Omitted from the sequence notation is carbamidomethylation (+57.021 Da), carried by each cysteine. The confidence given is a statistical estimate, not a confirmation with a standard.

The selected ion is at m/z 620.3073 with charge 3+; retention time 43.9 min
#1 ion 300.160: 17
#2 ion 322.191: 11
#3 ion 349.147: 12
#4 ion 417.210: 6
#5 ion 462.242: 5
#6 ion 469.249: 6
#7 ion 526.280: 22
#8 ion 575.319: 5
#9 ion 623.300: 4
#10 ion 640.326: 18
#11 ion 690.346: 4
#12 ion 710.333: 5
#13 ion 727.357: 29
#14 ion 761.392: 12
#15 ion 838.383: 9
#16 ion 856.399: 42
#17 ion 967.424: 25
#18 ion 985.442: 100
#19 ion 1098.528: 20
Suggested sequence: ADLLYNAIEESNGFFR (confident, 99%)
Calculated mass: 1857.8897 Da
Error: +5.6 ppm
Observed mass: 1857.900 Da
Assignments:
#1 ion 300.160: 17 (b3)
#2 ion 322.191: 11 (y2)
#3 ion 349.147: 12 (?)
#4 ion 417.210: 6 (?)
#5 ion 462.242: 5 (?)
#6 ion 469.249: 6 (?)
#7 ion 526.280: 22 (y4)
#8 ion 575.319: 5 (?)
#9 ion 623.300: 4 (y5-17)
#10 ion 640.326: 18 (y5)
#11 ion 690.346: 4 (b6)
#12 ion 710.333: 5 (y6-17)
#13 ion 727.357: 29 (y6)
#14 ion 761.392: 12 (b7)
#15 ion 838.383: 9 (y7-18)
#16 ion 856.399: 42 (y7)
#17 ion 967.424: 25 (y8-18)
#18 ion 985.442: 100 (y8)
#19 ion 1098.528: 20 (y9)

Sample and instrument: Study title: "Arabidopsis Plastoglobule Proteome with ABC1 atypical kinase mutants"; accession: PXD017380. Organism of origin: Arabidopsis thaliana. Sample details: strain: Col-0; time: 2.5 weeks growth; medium: soil, 16 hour photoperiod. For digestion, trypsin was used. Tandem mass spectra were obtained on Q Exactive.